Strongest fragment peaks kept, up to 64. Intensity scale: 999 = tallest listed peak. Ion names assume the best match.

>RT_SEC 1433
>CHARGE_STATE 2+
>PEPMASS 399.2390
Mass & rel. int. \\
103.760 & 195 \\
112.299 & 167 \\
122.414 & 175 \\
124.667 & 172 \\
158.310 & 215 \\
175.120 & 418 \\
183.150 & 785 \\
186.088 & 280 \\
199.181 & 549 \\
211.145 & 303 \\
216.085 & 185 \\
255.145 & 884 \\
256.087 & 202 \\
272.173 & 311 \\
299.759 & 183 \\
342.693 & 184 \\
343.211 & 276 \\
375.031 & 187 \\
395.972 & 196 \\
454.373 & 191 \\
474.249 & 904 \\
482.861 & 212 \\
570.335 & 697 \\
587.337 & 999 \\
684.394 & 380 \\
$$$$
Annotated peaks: y1 (175.12); y2 (272.17); y3 (343.21); y4 (474.25); y5 (587.34); y6 (684.39); y6^2 (342.69); b2 (211.15); y2-NH3 (255.15); a2 (183.15)
Potential peptides: {"LPLMAPR": "99%"}
Modified residues: none
Monoisotopic mass: 796.4629 Da
Precursor error: +0.6 ppm
Cleavages seen: 6 of 6
Stretches of unproven order: none

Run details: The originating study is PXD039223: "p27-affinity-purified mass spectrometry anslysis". Cleaved with trypsin. These are HCD spectra acquired on Q Exactive HF.